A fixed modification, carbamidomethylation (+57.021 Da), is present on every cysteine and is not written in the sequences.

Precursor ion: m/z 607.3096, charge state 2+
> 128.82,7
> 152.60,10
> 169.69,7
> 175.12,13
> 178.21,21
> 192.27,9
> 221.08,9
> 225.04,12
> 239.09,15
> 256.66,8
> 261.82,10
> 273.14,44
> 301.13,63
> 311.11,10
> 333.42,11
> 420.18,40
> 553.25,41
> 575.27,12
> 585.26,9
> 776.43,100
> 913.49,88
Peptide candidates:
* HYHPYIVER (good)
Modified residues: none
Molecular formula: C57H80N16O14
Theoretical neutral mass: 1212.6040 Da
Precursor mass error: +0.5 ppm
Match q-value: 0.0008
Fragment matches:
y1 175.12
a2 273.14
b2 301.13
b3-H2O 420.18
y6 776.43
y7 913.49

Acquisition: The study covers Spodoptera frugiperda and Trichoplusia ni. Conditions of this sample: strain: High Five; material: cells; extract: tryptic peptides, high pH reversed-phase prefractionated; method: MaxQuant Andromeda peak list, HCD FTMS. Digestion: trypsin. Peaks come from MaxQuant's processed lists, in which most multiply charged fragments are given as 1+.